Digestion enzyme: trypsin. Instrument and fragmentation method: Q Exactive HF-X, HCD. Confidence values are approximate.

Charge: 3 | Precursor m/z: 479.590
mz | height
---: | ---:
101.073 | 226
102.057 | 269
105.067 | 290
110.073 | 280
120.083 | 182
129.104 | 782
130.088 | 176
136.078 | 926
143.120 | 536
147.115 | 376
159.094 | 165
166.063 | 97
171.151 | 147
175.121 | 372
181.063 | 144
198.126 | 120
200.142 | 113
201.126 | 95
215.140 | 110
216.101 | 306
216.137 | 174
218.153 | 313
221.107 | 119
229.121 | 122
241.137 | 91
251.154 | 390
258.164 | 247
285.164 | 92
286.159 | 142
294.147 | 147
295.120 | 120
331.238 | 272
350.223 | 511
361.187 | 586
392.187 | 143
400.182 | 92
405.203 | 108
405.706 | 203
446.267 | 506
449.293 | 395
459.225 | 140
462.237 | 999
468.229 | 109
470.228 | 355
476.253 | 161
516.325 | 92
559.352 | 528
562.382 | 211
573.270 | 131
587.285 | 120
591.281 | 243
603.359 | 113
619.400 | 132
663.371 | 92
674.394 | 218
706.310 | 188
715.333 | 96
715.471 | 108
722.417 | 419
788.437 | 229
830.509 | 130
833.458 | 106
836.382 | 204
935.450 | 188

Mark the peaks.
147.115 y1 +K
218.153 y2 +A
331.238 y3 +L
446.267 y4 +D
559.352 y5 +L
722.417 y6 +Y
216.137 b2 +SK
459.225 b4 +NE
587.285 b5 +Q
294.147 b5²⁺
129.104 y1-H2O
130.088 y1-NH3
200.142 y2-H2O
201.126 y2-NH3
833.458 y7-NH3
198.126 b2-H2O
392.187 internal-YLD
101.073 imm. Q
102.057 imm. E
136.078 imm. Y

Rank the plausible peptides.
SKNEQQYLDLAK [secure]
Probable co-eluting peptide: IHVVLGNDETGER, charge 3, m/z 480.25; its peaks: y1 175.121, b2 251.154, b3 350.223, y3 361.187, b4 449.293, y4 462.237, b5 562.382, y5 591.281, b6 619.400, y6 706.310